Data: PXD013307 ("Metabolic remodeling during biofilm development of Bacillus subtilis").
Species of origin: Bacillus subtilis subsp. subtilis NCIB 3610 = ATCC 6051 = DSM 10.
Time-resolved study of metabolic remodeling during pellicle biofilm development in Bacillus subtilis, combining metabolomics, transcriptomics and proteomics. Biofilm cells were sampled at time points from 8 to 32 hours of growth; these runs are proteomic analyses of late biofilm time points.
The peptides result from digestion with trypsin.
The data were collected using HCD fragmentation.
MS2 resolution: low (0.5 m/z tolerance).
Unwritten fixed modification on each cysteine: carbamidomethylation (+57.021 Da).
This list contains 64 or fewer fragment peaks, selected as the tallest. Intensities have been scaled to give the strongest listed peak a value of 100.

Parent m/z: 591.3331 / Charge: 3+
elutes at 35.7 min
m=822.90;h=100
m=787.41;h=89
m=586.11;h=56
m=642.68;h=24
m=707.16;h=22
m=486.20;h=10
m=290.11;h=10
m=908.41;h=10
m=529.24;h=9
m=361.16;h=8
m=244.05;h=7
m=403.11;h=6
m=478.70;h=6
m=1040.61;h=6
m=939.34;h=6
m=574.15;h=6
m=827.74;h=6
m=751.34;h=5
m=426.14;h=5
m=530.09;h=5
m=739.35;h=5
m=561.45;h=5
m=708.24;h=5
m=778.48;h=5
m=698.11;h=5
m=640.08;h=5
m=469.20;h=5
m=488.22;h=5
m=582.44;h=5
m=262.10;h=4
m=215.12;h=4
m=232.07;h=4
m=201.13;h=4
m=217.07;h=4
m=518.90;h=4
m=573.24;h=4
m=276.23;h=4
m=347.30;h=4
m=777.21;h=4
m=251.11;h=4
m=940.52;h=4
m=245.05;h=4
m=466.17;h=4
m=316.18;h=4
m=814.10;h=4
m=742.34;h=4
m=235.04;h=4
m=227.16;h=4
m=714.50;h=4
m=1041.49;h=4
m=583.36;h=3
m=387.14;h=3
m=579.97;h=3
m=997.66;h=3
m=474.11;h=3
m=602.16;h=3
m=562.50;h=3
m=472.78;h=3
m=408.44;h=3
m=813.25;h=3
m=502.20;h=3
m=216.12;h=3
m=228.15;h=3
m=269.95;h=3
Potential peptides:
#1 KACELLTSLNRPLTR | 99%
Matched intensity: 56%; Backbone bonds with an ion: 8 of 14; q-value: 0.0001; Protein: 3-dehydroquinate synthase (aroB, P31102); Organism: Bacillus subtilis; Order not fixed by the main ion series: T7-R11, P12-L13, T14-R15
Ion assignments:
276.23  y2
486.20  y4
529.24  y9++
586.11  y10++
642.68  y11++
707.16  y12++
787.41  y13++
822.90  y14++
602.16  b5